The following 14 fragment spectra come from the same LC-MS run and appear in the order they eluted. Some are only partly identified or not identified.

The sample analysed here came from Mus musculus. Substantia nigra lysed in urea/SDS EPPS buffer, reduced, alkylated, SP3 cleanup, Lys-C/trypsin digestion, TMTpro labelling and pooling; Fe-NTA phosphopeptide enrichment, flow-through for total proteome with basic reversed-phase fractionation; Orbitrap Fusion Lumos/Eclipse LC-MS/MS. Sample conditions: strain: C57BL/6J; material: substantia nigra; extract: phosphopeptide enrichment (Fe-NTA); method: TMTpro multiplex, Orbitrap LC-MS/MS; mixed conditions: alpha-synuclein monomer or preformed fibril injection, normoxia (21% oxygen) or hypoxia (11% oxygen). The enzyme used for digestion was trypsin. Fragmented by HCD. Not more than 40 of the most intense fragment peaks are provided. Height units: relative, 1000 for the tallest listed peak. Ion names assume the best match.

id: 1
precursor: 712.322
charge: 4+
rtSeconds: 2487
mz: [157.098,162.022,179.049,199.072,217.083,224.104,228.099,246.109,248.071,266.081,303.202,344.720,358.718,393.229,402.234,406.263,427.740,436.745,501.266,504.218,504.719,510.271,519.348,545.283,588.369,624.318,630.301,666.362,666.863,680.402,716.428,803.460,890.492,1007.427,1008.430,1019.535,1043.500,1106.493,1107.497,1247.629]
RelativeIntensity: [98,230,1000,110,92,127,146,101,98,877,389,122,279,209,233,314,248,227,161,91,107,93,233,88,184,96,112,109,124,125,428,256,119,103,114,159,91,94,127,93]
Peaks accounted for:
179.05: y1+
199.07: SE-H2O internal
217.08: SE internal
228.10: SGT-H2O internal
246.11: SGT internal
248.07: y2-H2O+
266.08: y2+
406.26: b1+
519.35: b2+
588.37: b3-H3PO4+
716.43: b4-H3PO4+
803.46: b5-H3PO4+
890.49: b6-H3PO4+
1019.54: b7-H3PO4+
Likeliest peptide: [TMTpro]-TLS[Phospho]QSSESGTLPSGPPGHTM[Oxidation]EVSC[Carbamidomethyl]
Conf.: 85%
Not ruled out: none
Mods: a TMTpro tag on the N-terminus, phosphorylation on S3, oxidation on M20 and carbamidomethylation on C24
Chemical formula: C107[13C]7H186N29[15N]2O47PS2
Cleavages seen: 4 of 23
Protein's organism: Mus musculus
Measured neutral mass: 2845.259 Da

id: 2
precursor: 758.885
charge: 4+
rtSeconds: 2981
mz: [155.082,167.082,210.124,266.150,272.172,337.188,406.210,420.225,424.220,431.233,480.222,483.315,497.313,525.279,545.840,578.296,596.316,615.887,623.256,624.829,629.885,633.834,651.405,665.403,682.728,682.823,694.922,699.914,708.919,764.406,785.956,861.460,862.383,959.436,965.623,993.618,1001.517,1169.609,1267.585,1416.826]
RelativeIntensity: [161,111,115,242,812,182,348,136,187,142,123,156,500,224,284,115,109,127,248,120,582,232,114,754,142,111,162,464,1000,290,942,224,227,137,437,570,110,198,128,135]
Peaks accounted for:
155.08: PG internal
266.15: APP internal
272.17: y2+
337.19: PPAA internal
420.23: PGPPA internal
424.22: PPAAS internal
431.23: y9-H3PO4++
480.22: y9++
497.31: b7++
525.28: y5-H3PO4+
545.84: b8++
596.32: y6-H3PO4+
623.26: y5+
629.89: b10++
665.40: b11++
682.82: y14-H3PO4++
699.91: b12-H2O++
708.92: b12++
764.41: y8-H3PO4+
785.96: b14++
861.46: y9-H3PO4+
862.38: y8+
959.44: y9+
965.62: a7+
993.62: b7+
1267.59: y13-H3PO4+
1416.83: b12+
Likeliest peptide: [TMTpro]-RAPPGPLPPAASPGPPAAS[Phospho]PPAAPSS[Phospho]PR
Conf.: 80%
Not ruled out: [TMTpro]-RAPPGPLPPAASPGPPAAS[Phospho]PPAAPS[Phospho]SPR (5%)
Protein's organism: Mus musculus
Measured neutral mass: 3031.511 Da

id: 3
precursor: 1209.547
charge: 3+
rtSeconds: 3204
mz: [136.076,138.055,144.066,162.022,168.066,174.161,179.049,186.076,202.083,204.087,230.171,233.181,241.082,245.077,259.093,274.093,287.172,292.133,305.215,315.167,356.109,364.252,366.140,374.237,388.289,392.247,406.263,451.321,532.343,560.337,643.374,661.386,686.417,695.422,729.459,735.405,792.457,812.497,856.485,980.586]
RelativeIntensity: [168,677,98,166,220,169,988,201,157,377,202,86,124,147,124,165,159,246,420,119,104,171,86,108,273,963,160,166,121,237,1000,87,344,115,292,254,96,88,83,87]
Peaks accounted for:
136.08: Y immonium
179.05: y1+
202.08: SGG internal
241.08: EE-H2O internal
245.08: ED internal
259.09: EE internal
292.13: y2+
305.22: intact tag
315.17: SGGL internal
364.25: a1+
392.25: b1+
532.34: a3+
560.34: b3+
643.37: b4-H3PO4+
686.42: b8-H3PO4++
729.46: PQAK[TMTpro] internal
735.41: b8++
792.46: b10-H3PO4++
856.49: b12-H3PO4++
Likeliest peptide: [TMTpro]-SPAT[Phospho]PQAK[TMTpro]PDGAAGMAAEEEEDEYSGGLC[Carbamidomethyl]
Conf.: 85%
Not ruled out: none
Mods: a TMTpro tag on the N-terminus, phosphorylation on T4, a TMTpro tag on K8 and carbamidomethylation on C29
Chemical formula: C136[13C]14H235N34[15N]4O59PS2
Cleavages seen: 5 of 28
Protein's organism: Mus musculus
Measured neutral mass: 3625.619 Da

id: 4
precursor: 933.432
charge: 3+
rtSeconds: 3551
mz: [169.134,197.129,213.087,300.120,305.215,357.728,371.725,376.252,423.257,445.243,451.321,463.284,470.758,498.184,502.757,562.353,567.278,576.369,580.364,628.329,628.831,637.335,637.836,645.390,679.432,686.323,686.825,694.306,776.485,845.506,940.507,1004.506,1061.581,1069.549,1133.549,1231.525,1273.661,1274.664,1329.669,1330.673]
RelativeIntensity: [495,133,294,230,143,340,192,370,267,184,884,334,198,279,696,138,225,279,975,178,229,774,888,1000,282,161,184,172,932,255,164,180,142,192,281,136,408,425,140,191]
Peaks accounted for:
169.13: PV-CO internal
197.13: PV internal
213.09: PD internal
300.12: PDS internal
305.22: intact tag
376.25: b1+
423.26: y5-H3PO4++
451.32: y1+
463.28: b2+
562.35: y2-H2O+
576.37: b3+
580.36: y2+
637.34: y9-H3PO4++
637.84: y9-H3PO4++ 13C
645.39: b4-H3PO4+
679.43: y3+
686.32: y9++
686.83: y9++ 13C
776.49: y4+
845.51: y5-H3PO4+
1004.51: b7-H3PO4+
1061.58: y7-H3PO4+
1133.55: b8-H3PO4+
1231.53: b8+
1273.66: y9-H3PO4+
1274.66: y9-H3PO4+ 13C
1329.67: b10-H3PO4+
1330.67: b10-H3PO4+ 13C
Likeliest peptide: [TMTpro]-ASLS[Phospho]PM[Oxidation]DEPVPDSES[Phospho]PVEK[TMTpro]
Conf.: 99%
Not ruled out: none
Mods: a TMTpro tag on the N-terminus, phosphorylation on S4, oxidation on M6, phosphorylation on S15 and a TMTpro tag on K19
Chemical formula: C101[13C]14H188N22[15N]4O47P2S
Cleavages seen: 9 of 18
Protein's organism: Mus musculus
Measured neutral mass: 2797.274 Da

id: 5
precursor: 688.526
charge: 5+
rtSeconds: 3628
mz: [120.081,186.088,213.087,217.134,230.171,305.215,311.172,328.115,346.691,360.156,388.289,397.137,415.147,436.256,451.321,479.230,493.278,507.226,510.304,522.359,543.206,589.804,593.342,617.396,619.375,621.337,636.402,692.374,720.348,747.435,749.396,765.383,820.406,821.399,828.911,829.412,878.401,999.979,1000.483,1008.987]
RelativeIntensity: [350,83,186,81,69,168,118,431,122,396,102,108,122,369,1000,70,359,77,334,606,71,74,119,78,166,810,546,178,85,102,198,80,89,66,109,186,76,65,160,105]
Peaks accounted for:
120.08: F immonium
186.09: GQ internal
213.09: PD internal
305.22: intact tag
328.12: PDD internal
360.16: PFD internal
415.15: PDDS internal
436.26: b1+
451.32: y1+
493.28: b2+
507.23: PFDF internal
522.36: y2+
543.21: PDDSQ internal
589.80: y8++
593.34: a3+
619.38: y3-NH3+
621.34: b3+
636.40: y3+
692.37: b4+
747.44: y4-NH3+
749.40: b5+
828.91: b14-H3PO4++
829.41: b14-H3PO4++ 13C
Likeliest peptide: [TMTpro]-MGQAGS[Phospho]TISNSHAQPFDFPDDSQNAK[TMTpro]
Conf.: 55%
Not ruled out: [TMTpro]-MGQAGST[Phospho]ISNSHAQPFDFPDDSQNAK[TMTpro] (15%); [TMTpro]-MGQAGSTIS[Phospho]NSHAQPFDFPDDSQNAK[TMTpro] (10%); [TMTpro]-MGQAGSTISNS[Phospho]HAQPFDFPDDSQNAK[TMTpro] (10%)
Protein's organism: Mus musculus
Measured neutral mass: 3437.594 Da

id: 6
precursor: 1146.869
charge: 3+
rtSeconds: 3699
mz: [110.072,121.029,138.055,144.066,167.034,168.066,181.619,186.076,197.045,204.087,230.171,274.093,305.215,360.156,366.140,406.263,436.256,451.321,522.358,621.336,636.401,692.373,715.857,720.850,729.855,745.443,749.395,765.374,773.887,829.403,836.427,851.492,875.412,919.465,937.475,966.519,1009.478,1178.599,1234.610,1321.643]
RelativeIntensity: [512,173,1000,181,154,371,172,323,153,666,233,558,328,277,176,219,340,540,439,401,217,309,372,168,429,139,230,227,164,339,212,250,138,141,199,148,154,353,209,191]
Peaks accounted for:
110.07: H immonium
305.22: intact tag
360.16: PFD internal
436.26: b1+
451.32: y1+
522.36: y2+
621.34: b3+
636.40: y3+
692.37: b4+
720.85: y10++
749.40: b5+
836.43: b6+
851.49: y5+
919.47: b7-H2O+
937.48: b7+
966.52: y6+
1178.60: y8+
Likeliest peptide: [TMTpro]-MGQAGSTIS[Phospho]NSHAQPFDFPDDSQNAK[TMTpro]
Conf.: 50%
Not ruled out: [TMTpro]-MGQAGSTISNS[Phospho]HAQPFDFPDDSQNAK[TMTpro] (45%)
Protein's organism: Mus musculus
Measured neutral mass: 3437.585 Da

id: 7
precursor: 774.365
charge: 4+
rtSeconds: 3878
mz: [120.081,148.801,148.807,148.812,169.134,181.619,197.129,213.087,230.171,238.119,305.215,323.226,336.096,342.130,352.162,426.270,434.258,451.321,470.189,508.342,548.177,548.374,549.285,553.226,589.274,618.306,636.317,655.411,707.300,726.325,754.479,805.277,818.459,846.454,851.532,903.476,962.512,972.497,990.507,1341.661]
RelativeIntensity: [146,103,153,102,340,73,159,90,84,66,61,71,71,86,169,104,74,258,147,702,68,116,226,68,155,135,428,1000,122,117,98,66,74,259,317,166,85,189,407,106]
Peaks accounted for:
120.08: F immonium
169.13: PV-CO internal
197.13: PV internal
213.09: PD internal
305.22: intact tag
336.10: PGT[Phospho] internal
342.13: PDE internal
426.27: y5++
434.26: b1+
451.32: y1+
470.19: PDEQ internal
508.34: y2+
548.18: PGT[Phospho]PD internal
549.29: b2+
618.31: b3-H2O+
636.32: b3+
655.41: y3+
754.48: y4+
818.46: a5+
846.45: b5+
851.53: y5+
903.48: b6+
962.51: a7+
972.50: b7-H2O+
990.51: b7+
1341.66: b11-H3PO4+
Likeliest peptide: [TMTpro]-EDSPLGSPGS[Phospho]QPGT[Phospho]PDEQPVFGK[TMTpro]
Conf.: 90%
Not ruled out: [TMTpro]-EDSPLGS[Phospho]PGSQPGT[Phospho]PDEQPVFGK[TMTpro] (5%)
Mods: a TMTpro tag on the N-terminus, phosphorylation on S10, phosphorylation on T14 and a TMTpro tag on K23
Chemical formula: C116[13C]14H204N28[15N]4O50P2
Cleavages seen: 11 of 22
Protein's organism: Mus musculus
Measured neutral mass: 3093.431 Da

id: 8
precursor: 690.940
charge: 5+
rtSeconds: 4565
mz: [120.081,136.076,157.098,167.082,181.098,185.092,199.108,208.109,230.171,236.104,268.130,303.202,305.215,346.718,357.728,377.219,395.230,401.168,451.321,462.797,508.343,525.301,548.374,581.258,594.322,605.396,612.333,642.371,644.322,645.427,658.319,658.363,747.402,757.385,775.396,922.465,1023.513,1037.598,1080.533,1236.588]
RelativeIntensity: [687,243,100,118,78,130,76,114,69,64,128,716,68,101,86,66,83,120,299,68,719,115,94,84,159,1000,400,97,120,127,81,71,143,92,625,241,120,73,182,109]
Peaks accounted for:
120.08: F immonium
136.08: Y immonium
157.10: SP-CO internal
167.08: SP-H2O internal
181.10: TP-H2O internal
185.09: SP internal
199.11: TP internal
303.20: y3++
305.22: intact tag
346.72: y4++
395.23: PPLS internal
401.17: PSES internal
451.32: y1+
508.34: y2+
525.30: b2+
594.32: b3-H2O+
605.40: y3+
612.33: b3+
747.40: a4+
757.39: b4-H2O+
775.40: b4+
922.47: b5+
1023.51: b6+
1037.60: y7+
1080.53: b7+
1236.59: b9-H3PO4+
Likeliest peptide: [TMTpro]-GYSYFTGSS[Phospho]PPLSPSTPSESPTFSPGK[TMTpro]
Conf.: 40%
Not ruled out: [TMTpro]-GYSYFTGSSPPLS[Phospho]PSTPSESPTFSPGK[TMTpro] (15%); [TMTpro]-GYSYFTGS[Phospho]SPPLSPSTPSESPTFSPGK[TMTpro] (10%); [TMTpro]-GYSYFTGSSPPLSPSTPSES[Phospho]PTFSPGK[TMTpro] (10%)
Measured neutral mass: 3449.664 Da

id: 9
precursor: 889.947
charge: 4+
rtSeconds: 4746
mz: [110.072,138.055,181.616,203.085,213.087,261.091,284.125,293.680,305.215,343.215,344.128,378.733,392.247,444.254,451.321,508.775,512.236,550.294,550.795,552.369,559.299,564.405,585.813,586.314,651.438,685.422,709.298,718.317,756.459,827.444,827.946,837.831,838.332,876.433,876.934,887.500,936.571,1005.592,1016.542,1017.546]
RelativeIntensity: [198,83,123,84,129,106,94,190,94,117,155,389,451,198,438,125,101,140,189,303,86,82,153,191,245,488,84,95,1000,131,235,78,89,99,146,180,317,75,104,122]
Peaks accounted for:
110.07: H immonium
203.09: AM internal
213.09: PD internal
261.09: ME internal
284.13: PDA internal
305.22: intact tag
392.25: b1+
451.32: y1+
512.24: PDALD internal
564.41: y2+
685.42: b4+
756.46: b5+
827.44: y13-H3PO4++
827.95: y13-H3PO4++ 13C
876.43: y13++
876.93: y13++ 13C
887.50: b6+
936.57: y6+
1005.59: y7-H3PO4+
1016.54: b7+
1017.55: b7+ 13C
Likeliest peptide: [TMTpro]-SPPVAMETASTGMAAVPDALDHS[Phospho]PSSTLK[TMTpro]
Conf.: 90%
Not ruled out: none
Mods: a TMTpro tag on the N-terminus, phosphorylation on S23 and a TMTpro tag on K29
Chemical formula: C137[13C]14H249N34[15N]4O53PS2
Cleavages seen: 9 of 28
Protein's organism: Mus musculus
Measured neutral mass: 3555.759 Da

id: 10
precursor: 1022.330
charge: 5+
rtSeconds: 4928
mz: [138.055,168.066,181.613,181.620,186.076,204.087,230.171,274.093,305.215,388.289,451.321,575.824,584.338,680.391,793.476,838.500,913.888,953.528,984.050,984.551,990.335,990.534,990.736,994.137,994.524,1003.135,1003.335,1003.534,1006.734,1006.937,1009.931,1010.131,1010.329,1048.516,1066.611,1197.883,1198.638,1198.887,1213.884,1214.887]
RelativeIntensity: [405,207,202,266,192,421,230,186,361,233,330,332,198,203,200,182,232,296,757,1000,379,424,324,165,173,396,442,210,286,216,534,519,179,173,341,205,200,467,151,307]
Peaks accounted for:
305.22: intact tag
451.32: y1+
575.82: y7++
984.05: y15++
984.55: y15++ 13C
Likeliest peptide: [TMTpro]-GS[Phospho]YM[Oxidation]EVEDNRSQVETEDLILK[TMTpro]PGVVHVIDIDRGEEK[TMTpro]
Conf.: 30%
Not ruled out: [TMTpro]-GSY[Phospho]M[Oxidation]EVEDNRSQVETEDLILK[TMTpro]PGVVHVIDIDRGEEK[TMTpro] (25%)
Measured neutral mass: 5106.614 Da

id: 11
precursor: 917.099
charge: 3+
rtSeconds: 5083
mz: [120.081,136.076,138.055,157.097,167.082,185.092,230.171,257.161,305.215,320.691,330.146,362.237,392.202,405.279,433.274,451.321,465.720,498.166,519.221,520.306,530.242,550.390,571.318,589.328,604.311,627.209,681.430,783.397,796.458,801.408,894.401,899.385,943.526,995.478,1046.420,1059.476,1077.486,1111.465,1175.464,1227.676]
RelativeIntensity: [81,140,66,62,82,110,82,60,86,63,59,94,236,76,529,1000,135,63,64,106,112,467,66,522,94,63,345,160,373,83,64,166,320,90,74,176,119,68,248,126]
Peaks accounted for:
120.08: F immonium
136.08: Y immonium
157.10: PS-CO internal
167.08: PS-H2O internal
185.09: PS internal
305.22: intact tag
362.24: b1+
405.28: a2+
433.27: b2+
451.32: y1+
519.22: PSYGGG internal
520.31: b3+
550.39: y2+
589.33: b4-H3PO4+
681.43: y3+
796.46: y4+
801.41: b6-H3PO4+
899.39: b6+
943.53: y5+
1046.42: b7+
1077.49: b8-H3PO4+
1111.47: b8-CH4SO+
1175.46: b8+
1227.68: y9+
Likeliest peptide: [TMTpro]-GASS[Phospho]PDM[Oxidation]EPSYGGGLFDMVK[TMTpro]
Conf.: 98%
Not ruled out: none
Mods: a TMTpro tag on the N-terminus, phosphorylation on S4, oxidation on M7 and a TMTpro tag on K20
Chemical formula: C104[13C]14H184N23[15N]4O41PS2
Cleavages seen: 12 of 19
Protein's organism: Mus musculus
Measured neutral mass: 2748.275 Da

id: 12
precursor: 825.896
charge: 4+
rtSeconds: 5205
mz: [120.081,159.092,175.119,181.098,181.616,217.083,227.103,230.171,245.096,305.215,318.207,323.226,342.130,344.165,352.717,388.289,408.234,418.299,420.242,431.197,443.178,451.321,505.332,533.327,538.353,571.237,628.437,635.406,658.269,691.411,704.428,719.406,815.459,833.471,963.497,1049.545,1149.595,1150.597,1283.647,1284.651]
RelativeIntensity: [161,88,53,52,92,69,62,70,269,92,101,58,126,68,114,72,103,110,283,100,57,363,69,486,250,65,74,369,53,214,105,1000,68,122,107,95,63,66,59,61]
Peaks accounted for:
120.08: F immonium
159.09: W immonium
217.08: DT internal
227.10: PE internal
245.10: PM[Oxidation] internal
305.22: intact tag
318.21: y3++
342.13: PED internal
344.17: PM[Oxidation]V internal
352.72: y4-H3PO4++
420.24: b1+
431.20: PM[Oxidation]VS internal
443.18: PEDT internal
451.32: y1+
505.33: a2+
533.33: b2+
538.35: y2+
571.24: PEDTQ internal
635.41: y3+
658.27: PEDTQS internal
691.41: a3+
704.43: y4-H3PO4+
719.41: b3+
833.47: y5-H3PO4+
963.50: b5+
1049.55: y7-H3PO4+
1149.60: b7+
1150.60: b7+ 13C
1283.65: y9-H3PO4+
1284.65: y9-H3PO4+ 13C
Likeliest peptide: [TMTpro]-DLWPM[Oxidation]VSPEDTQSLSFSEES[Phospho]PSK[TMTpro]
Conf.: 98%
Not ruled out: none
Mods: a TMTpro tag on the N-terminus, oxidation on M5, phosphorylation on S20 and a TMTpro tag on K23
Chemical formula: C129[13C]14H221N28[15N]4O52PS
Cleavages seen: 8 of 22
Protein's organism: Mus musculus
Measured neutral mass: 3299.555 Da

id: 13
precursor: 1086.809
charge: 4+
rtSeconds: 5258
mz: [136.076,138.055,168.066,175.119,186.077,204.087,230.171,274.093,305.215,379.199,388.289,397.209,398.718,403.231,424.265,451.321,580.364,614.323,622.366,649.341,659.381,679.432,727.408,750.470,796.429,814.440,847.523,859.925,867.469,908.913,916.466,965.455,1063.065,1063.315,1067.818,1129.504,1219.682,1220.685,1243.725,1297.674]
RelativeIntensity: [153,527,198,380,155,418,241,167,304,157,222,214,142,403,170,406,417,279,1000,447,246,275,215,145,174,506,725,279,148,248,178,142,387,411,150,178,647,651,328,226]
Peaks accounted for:
136.08: Y immonium
175.12: y1+
305.22: intact tag
403.23: y3+
614.32: y5-NH3+
867.47: y7+
1219.68: y11+
1220.69: y11+ 13C
Likeliest peptide: [TMTpro]-GSY[Phospho]MEVEDNRSQVETEDLILK[TMTpro]PGVVHVIDIDR
Conf.: 50%
Not ruled out: [TMTpro]-GS[Phospho]YMEVEDNRSQVETEDLILK[TMTpro]PGVVHVIDIDR (10%)
Measured neutral mass: 4343.207 Da

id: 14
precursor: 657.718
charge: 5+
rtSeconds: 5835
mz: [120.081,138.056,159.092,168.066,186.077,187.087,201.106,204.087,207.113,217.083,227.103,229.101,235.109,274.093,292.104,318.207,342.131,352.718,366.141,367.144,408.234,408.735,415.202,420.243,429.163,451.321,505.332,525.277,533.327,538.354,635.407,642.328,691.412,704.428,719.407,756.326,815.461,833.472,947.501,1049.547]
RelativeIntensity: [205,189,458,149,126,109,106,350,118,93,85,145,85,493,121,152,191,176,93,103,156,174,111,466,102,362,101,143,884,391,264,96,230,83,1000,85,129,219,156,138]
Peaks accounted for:
120.08: F immonium
159.09: W immonium
201.11: PM-CO internal
207.11: SF-CO internal
217.08: DT internal
227.10: PE internal
229.10: PM internal
235.11: SF internal
318.21: y3++
342.13: PED internal
352.72: y4-H3PO4++
415.20: PMVS internal
420.24: b1+
429.16: SPED internal
451.32: y1+
505.33: a2+
525.28: y7-H3PO4++
533.33: b2+
538.35: y2+
635.41: y3+
642.33: y9-H3PO4++
691.41: a3+
704.43: y4-H3PO4+
719.41: b3+
833.47: y5-H3PO4+
947.50: b5+
1049.55: y7-H3PO4+
Likeliest peptide: [TMTpro]-DLWPMVSPEDTQSLSFSEES[Phospho]PSK[TMTpro]
Conf.: 99%
Not ruled out: none
Mods: a TMTpro tag on the N-terminus, phosphorylation on S20 and a TMTpro tag on K23
Chemical formula: C129[13C]14H221N28[15N]4O51PS
Cleavages seen: 7 of 22
Protein's organism: Mus musculus
Measured neutral mass: 3283.554 Da